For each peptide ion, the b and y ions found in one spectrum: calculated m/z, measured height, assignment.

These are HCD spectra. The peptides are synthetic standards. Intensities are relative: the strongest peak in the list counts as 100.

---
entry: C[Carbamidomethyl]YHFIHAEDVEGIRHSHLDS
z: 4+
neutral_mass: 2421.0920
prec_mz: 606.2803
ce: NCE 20
mz_values: [221.077,324.101,429.689,461.160,465.208,511.262,567.936,625.318,654.654,696.987,700.340,701.298,721.313,734.681,747.353,782.871]
intensity_values: [19,11,69,15,28,40,25,37,41,100,81,34,24,22,31,45]
ion: ["y2","b2","b6++","b3","b7++","y9++","y15+++","y11++","y17+++","b17+++","y18+++","b11++","b5","b18+++","y13++","y14++"]

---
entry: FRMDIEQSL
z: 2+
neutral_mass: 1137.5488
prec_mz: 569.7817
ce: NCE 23
mz_values: [132.102,219.134,304.177,347.193,396.689,460.718,504.234,550.244,663.328,792.371,920.429,1007.461]
intensity_values: [38,63,5,10,9,21,37,7,28,49,100,30]
ion: ["y1","y2","b2","y3","b6++","b7++","b8++","b4","b5","b6","b7","b8"]

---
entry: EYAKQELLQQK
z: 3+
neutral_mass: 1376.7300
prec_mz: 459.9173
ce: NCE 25
mz_values: [147.113,202.119,258.661,275.171,293.113,315.203,403.230,443.753,507.801,516.314,543.319,620.304,624.851,629.398,749.346,758.441,862.430,886.499]
intensity_values: [5,1,11,13,2,4,23,2,21,100,40,1,5,24,2,7,1,5]
ion: ["y1","y3++","y4++","y2","b2","y5++","y3","y7++","y8++","y4","y9++","b5","y10++","y5","b6","y6","b7","y7"]